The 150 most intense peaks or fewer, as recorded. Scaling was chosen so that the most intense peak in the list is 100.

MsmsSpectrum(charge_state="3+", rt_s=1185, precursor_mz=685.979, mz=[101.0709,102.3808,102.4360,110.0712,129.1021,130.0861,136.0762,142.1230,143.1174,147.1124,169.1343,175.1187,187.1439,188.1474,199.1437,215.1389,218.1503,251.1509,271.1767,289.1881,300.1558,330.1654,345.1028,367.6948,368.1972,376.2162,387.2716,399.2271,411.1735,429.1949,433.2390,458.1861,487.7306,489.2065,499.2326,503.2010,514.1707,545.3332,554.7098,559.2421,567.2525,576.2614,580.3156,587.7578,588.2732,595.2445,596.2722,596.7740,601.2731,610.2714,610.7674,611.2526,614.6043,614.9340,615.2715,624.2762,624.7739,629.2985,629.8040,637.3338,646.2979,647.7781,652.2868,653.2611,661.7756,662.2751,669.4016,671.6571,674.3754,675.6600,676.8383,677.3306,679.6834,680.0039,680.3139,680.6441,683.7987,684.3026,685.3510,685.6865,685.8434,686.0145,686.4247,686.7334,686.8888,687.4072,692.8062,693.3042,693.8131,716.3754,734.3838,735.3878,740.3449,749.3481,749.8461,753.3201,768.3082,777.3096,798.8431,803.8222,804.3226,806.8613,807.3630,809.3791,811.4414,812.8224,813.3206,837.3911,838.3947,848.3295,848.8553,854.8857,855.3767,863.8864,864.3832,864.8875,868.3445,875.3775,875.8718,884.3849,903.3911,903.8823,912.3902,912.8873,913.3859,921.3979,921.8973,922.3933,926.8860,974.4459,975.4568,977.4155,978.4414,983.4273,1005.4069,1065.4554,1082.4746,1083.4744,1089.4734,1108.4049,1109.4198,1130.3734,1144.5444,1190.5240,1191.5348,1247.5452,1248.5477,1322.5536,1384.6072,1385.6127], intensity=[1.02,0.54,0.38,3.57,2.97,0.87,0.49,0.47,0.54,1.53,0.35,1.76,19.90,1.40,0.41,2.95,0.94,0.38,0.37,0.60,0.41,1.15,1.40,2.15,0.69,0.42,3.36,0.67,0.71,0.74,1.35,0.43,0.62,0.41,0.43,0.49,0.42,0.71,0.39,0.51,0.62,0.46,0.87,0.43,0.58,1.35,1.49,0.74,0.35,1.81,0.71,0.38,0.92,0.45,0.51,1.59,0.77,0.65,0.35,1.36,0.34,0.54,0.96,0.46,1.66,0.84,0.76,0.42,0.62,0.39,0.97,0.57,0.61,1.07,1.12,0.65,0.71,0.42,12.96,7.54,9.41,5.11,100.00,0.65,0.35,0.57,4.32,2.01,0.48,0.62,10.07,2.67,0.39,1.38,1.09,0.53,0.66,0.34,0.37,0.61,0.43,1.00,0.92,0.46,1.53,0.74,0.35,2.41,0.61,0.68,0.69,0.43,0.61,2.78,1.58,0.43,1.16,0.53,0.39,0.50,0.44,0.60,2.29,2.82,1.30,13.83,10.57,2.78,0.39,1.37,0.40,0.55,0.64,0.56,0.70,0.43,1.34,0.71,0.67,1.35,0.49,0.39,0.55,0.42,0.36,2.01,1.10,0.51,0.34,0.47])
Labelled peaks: 147.1124 y1+ +K, 218.1503 y2+ +A, 289.1881 y3+ +A, 376.2162 y4+ +S, 433.2390 y5+ +G, 580.3156 y6+ +F, 637.3338 y7+ +G, 734.3838 y8+ +P, 367.6948 y8++, 837.3911 y9+ +C, 974.4459 y10+ +H, 487.7306 y10++, 1089.4734 y11+ +D, 1190.5240 y12+ +T, 1247.5452 y13+ +G, 624.2762 y13++, 1384.6072 y14+ +H, 692.8062 y14++, 749.3481 y15++ +L, 806.8613 y16++ +D, 863.8864 y17++ +N, 576.2614 y17+++, 921.3979 y18++ +D, 614.6043 y18+++, 215.1389 b2+ +TI, 330.1654 b3+ +D, 559.2421 b5+ +ND, 809.3791 b7+ +LH, 1082.4746 b10+ +GTD, 610.2714 b11++ +H, 1322.5536 b12+ +C, 661.7756 b12++, 129.1021 y1-H2O+, 130.0861 y1-NH3+, 271.1767 y3-H2O+, 716.3754 y8-H2O+, 683.7987 y14-H2O++, 740.3449 y15-H2O++, 854.8857 y17-H2O++, 855.3767 y17-NH3++, 912.3902 y18-H2O++, 912.8873 y18-NH3++, 1065.4554 b10-NH3+, 653.2611 b12-NH3++, 875.3775 b17-H2O++, 187.1439 a2+, 251.1509 LH internal, 345.1028 DND internal, 458.1861 IDND internal, 110.0712 imm(H), 188.1474 a2+ isotope, 368.1972 y8++ isotope, 610.7674 b11++ isotope, 614.9340 y18+++ isotope, 615.2715 y18+++ 2nd isotope, 624.7739 y13++ isotope, 662.2751 b12++ isotope, 684.3026 y14-H2O++ isotope, 693.3042 y14++ isotope, 735.3878 y8+ isotope, 749.8461 y15++ isotope, 807.3630 y16++ isotope, 838.3947 y9+ isotope, 864.3832 y17++ isotope, 864.8875 y17++ 2nd isotope, 875.8718 b17-H2O++ isotope, 913.3859 y18-NH3++ isotope, 921.8973 y18++ isotope, 922.3933 y18++ 2nd isotope, 975.4568 y10+ isotope, 1083.4744 b10+ isotope, 1191.5348 y12+ isotope, 1248.5477 y13+ isotope, 1385.6127 y14+ isotope
Sequence: TIDNDLHGTDHCPGFGSAAK - 99%
Mods: none; Monoisotopic mass: 2054.9116 Da; Share of listed intensity explained: 43%; Taxon: Akkermansia muciniphila

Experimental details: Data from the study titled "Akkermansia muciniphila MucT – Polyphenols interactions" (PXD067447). Species: Akkermansia muciniphila ATCC BAA-835. Digestion of the proteins employed trypsin. Instrument: Orbitrap Exploris 480, HCD.